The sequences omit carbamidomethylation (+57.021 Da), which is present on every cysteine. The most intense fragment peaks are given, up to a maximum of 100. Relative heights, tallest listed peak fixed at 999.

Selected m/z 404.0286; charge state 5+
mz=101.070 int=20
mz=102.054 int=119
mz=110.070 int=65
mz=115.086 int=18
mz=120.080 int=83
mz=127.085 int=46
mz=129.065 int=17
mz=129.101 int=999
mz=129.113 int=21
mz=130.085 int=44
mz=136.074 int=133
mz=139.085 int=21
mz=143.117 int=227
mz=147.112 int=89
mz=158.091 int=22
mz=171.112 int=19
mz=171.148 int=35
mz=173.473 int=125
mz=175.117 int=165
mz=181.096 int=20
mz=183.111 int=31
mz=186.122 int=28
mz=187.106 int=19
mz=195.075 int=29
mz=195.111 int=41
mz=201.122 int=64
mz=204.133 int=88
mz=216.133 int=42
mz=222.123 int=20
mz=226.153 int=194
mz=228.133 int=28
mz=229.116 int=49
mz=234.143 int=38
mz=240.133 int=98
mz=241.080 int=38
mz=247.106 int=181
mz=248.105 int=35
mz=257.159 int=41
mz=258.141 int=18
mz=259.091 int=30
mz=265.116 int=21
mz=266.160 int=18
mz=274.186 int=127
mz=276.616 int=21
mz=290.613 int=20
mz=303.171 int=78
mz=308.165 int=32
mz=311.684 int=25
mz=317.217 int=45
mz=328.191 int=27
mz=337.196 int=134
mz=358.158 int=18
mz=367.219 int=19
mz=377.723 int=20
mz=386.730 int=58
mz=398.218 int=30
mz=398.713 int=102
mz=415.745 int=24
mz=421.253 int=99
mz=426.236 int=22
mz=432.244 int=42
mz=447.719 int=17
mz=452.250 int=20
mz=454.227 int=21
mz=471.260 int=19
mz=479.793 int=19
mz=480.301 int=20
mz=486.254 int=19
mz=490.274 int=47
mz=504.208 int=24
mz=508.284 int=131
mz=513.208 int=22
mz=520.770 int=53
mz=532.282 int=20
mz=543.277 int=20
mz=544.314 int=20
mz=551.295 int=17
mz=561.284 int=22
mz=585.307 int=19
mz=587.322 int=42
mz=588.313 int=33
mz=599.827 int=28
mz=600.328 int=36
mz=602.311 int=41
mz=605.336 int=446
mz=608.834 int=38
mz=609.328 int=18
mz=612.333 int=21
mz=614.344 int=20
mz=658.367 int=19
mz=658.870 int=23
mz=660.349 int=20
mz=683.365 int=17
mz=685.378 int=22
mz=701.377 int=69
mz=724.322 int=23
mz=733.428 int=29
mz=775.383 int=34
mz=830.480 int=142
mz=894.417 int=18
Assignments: immonium E = 102.05; immonium F = 120.08; immonium R = 129.11; y1-NH3 = 158.09; y1 = 175.12; b2 = 216.13; b4-H2O++ = 228.13; y2-NH3 = 257.16; y2 = 274.19; y5++ = 303.17; int. EEV = 358.16; y6++ = 367.22; y7++ = 415.75; y3 = 421.25; b12+++ = 471.26; y8++ = 479.79; int. KEEV = 486.25; y4-H2O = 490.27; y4 = 508.28; y9++ = 544.31; b10-NH3++ = 585.31; y5-H2O = 587.32; y5-NH3 = 588.31; y10-H2O++ = 599.83; y10-H2O++ iso1 = 600.33; b5 = 602.31; y5 = 605.34; y10++ = 608.83; y11++ = 658.37; y11++ iso1 = 658.87; b6-H2O = 683.37; b6 = 701.38; y6 = 733.43; y7 = 830.48
Top candidate: SKKEEVVEEKPKPSFVR - 99%
Mods: none
Formula: C90H150N24O28
Share of listed intensity explained: 35%
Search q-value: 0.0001
Residues whose order the peaks leave open: S1-K2, K3-E5

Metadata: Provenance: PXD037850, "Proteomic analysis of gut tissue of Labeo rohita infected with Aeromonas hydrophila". The analysed material came from Labeo rohita. Recorded for this sample: material: intestine tissue; treatment: vehicle (PBS injection); time: 48 hours post infection. The protease here was trypsin. Fragment spectra were generated by HCD and measured on Orbitrap Fusion.